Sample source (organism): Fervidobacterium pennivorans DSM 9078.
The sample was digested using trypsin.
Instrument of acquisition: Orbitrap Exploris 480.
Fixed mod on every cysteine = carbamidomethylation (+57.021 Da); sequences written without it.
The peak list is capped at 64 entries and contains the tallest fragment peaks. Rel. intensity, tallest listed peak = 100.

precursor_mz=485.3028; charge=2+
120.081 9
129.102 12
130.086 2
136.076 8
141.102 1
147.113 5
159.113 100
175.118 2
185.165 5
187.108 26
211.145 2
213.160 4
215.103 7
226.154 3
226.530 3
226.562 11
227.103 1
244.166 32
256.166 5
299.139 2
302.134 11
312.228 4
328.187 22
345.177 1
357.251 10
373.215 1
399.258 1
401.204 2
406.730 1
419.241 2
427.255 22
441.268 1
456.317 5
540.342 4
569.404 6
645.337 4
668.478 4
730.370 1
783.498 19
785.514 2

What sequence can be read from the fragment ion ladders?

The neutral mass calculated from the precursor m/z 485.3028 and charge 2+ is 968.591 Da.

In the y series, reading runs from the C-terminus and begins at water plus a proton (19.018):
y1 147.113: +128.095 = K
y2 244.166: +97.053 = P
y3 357.251: +113.085 = L/I
y4 456.317: +99.066 = V
y5 569.404: +113.087 = L/I
y6 668.478: +99.074 = V
y7 783.498: +115.020 = D
The gap from the last y ion to the whole peptide (MH+) is 186.10, which corresponds to a gap that fits S + V (order open)

From the N-terminus, the b series, with one proton (1.007) as its origin:
b2 187.108: +186.101 = a gap that fits S + V (order open)
b3 302.134: +115.026 = D
b4 401.204: +99.070 = V

Reading, N- to C-terminus: <186.101>DVLVLPK (unresolved stretches are given as masses). L stands for leucine or isoleucine, which have the same mass.

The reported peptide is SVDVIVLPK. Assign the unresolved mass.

Gap 186.101 -> SV (186.100)
Calculated mass 968.591 Da; observed 968.591 Da.

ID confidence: high
Ions assigned: 129.102: y1-18 | 130.086: y1-17 | 147.113: y1 | 159.113: a2 | 185.165: VI-28 internal | 187.108: b2 | 211.145: LP internal | 213.160: VI internal | 215.103: VD internal | 226.154: y2-18 | 244.166: y2 | 302.134: b3 | 312.228: VIV internal | 328.187: DVI internal | 357.251: y3 | 401.204: b4 | 427.255: VDVI internal | 456.317: y4 | 569.404: y5 | 668.478: y6 | 783.498: y7